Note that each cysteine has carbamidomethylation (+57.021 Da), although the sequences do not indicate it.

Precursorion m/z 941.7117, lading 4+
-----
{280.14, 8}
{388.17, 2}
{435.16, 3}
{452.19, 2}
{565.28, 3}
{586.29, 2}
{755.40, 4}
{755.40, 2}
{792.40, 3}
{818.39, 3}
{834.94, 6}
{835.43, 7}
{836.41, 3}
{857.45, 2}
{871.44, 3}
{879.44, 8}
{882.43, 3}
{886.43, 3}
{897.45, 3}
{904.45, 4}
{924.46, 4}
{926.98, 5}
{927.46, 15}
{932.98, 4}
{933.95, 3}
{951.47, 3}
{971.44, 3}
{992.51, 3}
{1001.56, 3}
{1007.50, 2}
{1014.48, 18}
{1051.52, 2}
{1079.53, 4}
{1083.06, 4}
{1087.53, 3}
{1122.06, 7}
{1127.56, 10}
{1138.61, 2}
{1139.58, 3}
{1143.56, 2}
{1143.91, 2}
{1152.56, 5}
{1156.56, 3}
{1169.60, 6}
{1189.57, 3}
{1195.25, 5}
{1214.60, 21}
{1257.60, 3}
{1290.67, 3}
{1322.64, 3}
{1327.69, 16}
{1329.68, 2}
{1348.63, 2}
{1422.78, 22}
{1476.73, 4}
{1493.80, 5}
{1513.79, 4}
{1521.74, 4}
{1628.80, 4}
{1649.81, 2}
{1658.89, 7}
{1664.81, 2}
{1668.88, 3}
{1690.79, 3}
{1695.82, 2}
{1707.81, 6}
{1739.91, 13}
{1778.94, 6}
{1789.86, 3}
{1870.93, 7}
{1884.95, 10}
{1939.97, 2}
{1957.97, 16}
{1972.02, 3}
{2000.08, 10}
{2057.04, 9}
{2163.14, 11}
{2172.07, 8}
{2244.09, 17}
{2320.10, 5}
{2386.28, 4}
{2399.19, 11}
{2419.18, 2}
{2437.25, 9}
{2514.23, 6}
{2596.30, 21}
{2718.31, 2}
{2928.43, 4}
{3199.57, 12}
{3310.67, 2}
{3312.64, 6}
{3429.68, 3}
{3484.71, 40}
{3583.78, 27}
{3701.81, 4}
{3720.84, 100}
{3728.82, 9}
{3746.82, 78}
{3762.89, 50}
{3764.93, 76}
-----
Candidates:
* [Carbamyl]-HVGDLGNVTADKDGVADVSIEDSVISLSGDHCIIGR | favoured, 80%
* something unlisted | outside chance, 20%
Measured neutral mass: 3762.818 Da
Fragment ions:
280.14	b2
452.19	b4
565.28	b5
755.40	y6
818.39	b8-17
879.44	y16^2
926.98	y17-18^2
927.46	y8
1007.50	b10
1014.48	y9
1122.06	y21^2
1127.56	y10
1195.25	y35^3
1214.60	y11
1257.60	y24^2
1327.69	y12
1348.63	b13-17
1513.79	y14
1521.74	b15
1628.80	y15
1690.79	b17-17
1707.81	b17
1789.86	b18-17
1870.93	y17
1939.97	y18-18
1957.97	y18
2057.04	y19
2172.07	y20
2320.10	b23-18
2399.19	y23
2419.18	b24-18
2514.23	y24
3199.57	y31
3312.64	y32
3484.71	y34
3583.78	y35

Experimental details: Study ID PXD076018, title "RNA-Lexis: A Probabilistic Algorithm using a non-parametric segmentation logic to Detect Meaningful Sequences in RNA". The sample was sourced from Homo sapiens. The study presents a statistical segmentation method to find variable-length functional sequence motifs in long non-coding RNAs. Mass spectrometry was used to identify proteins bound in RNA pull-down assays with GC-rich motifs of the lncRNA SNHG14. Six pull-down samples were run. Digest: trypsin. What were the spectra measured on? Orbitrap Exploris 480. Processing: isotope clusters collapsed and converted to charge 1; other peaks left as measured.